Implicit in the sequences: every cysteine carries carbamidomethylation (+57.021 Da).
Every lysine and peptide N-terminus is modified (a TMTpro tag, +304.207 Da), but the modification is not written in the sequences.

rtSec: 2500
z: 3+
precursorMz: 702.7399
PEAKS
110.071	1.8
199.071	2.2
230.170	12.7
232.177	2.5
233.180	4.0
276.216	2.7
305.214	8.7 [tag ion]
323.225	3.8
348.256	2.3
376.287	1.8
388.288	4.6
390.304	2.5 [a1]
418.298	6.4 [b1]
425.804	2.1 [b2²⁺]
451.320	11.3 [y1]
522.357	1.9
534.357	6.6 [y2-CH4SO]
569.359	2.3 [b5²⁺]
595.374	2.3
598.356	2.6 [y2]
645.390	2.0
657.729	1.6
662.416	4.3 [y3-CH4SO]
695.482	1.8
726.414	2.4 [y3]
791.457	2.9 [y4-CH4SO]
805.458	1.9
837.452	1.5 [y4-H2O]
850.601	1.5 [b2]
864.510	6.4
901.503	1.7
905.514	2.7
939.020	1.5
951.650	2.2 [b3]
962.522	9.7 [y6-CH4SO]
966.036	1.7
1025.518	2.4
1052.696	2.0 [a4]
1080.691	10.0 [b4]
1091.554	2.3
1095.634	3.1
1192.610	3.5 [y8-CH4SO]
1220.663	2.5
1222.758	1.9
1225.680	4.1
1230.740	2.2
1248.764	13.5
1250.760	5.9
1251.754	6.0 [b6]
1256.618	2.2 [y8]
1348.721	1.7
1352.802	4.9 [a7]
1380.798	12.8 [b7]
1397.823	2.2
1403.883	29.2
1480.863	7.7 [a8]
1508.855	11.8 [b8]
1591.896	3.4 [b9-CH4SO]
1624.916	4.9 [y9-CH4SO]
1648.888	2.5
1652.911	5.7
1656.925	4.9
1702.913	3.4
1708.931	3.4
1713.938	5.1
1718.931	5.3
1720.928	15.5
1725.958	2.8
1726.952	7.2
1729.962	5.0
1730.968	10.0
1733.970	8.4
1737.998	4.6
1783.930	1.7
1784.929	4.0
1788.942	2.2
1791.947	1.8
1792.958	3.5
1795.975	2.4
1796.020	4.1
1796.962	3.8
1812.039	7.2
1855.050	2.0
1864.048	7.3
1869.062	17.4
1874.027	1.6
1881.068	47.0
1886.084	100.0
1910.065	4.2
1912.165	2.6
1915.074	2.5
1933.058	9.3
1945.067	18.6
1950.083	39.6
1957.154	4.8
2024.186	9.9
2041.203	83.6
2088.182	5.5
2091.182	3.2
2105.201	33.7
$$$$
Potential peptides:
* LKTEGNEQM[Oxidation]K 0.90
Mods: oxidation on M9
Elemental formula: C72[13C]21H159N17[15N]6O28S
Mass error: +0.3 ppm
Share of listed intensity explained: 17%
Backbone bonds with an ion: 9 of 9
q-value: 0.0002
Protein match: Small glutamine-rich tetratricopeptide repeat-containing protein alpha (Sgta, O70593)
Protein's organism: Rattus norvegicus
Order taken from the database: none

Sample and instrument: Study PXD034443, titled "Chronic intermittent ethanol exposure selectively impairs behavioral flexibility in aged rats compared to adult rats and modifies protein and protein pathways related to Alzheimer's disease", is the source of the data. Sample from Rattus norvegicus. Sample conditions: material: hippocampus; time: young adult (8 weeks old at start); tmt mix: ethanol gavage and water gavage rats; fraction: 8. The digest was prepared with trypsin. Instrument of acquisition: Q Exactive HF.